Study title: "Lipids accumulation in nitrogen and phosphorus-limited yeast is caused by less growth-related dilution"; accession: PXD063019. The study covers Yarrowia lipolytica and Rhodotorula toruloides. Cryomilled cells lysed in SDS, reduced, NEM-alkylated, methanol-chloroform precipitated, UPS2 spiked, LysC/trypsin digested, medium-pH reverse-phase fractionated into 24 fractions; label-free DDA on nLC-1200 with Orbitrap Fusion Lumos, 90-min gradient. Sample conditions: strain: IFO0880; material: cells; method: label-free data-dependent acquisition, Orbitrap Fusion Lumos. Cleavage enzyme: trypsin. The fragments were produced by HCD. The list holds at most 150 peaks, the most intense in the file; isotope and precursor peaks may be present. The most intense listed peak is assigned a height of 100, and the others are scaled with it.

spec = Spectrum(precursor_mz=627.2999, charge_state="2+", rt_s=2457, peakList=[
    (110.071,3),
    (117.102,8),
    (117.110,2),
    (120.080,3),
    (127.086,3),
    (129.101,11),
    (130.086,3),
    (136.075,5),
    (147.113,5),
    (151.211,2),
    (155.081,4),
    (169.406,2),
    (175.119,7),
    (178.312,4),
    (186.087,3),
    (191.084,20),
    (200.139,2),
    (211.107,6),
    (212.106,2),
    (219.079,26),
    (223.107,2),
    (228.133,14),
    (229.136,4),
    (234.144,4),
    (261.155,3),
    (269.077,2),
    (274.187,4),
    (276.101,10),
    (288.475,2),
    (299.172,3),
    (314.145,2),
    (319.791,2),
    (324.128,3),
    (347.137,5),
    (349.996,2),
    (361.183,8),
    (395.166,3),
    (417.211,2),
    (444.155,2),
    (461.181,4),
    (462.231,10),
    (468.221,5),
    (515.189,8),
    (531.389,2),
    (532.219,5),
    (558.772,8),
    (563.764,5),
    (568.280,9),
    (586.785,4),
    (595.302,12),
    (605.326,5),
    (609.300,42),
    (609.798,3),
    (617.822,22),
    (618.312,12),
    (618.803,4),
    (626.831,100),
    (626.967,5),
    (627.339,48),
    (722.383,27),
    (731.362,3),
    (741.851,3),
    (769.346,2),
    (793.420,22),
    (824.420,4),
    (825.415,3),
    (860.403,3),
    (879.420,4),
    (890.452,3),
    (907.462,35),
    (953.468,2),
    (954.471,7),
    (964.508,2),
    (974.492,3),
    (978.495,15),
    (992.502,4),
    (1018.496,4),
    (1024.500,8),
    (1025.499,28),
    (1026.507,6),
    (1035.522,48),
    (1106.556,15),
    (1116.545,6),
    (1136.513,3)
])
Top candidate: M[Oxidation]AGANAIFTGER (99%)
Share of listed intensity explained: 45%
Bond coverage: 10 of 11
Neutral mass: 1252.585 Da
Cleavage: one end was not made by the enzyme
Fragment annotation: 175.12 is y1, 361.18 is y3, 462.23 is y4, 609.30 is y5, 722.38 is y6, 793.42 is y7, 907.46 is y8, 978.50 is y9, 1035.52 is y10, 1106.56 is y11, 219.08 is b2, 276.10 is b3, 347.14 is b4, 461.18 is b5, 532.22 is b6, 1018.50 is y10-NH3, 155.08 is b2-CH4SO, 444.16 is b5-NH3, 468.22 is b6-CH4SO, 515.19 is b6-NH3, 191.08 is a2, 595.30 is precursor-CH4SO²⁺, 186.09 is internal AN, 299.17 is internal NAI, 314.15 is internal AGAN, 120.08 is immonium F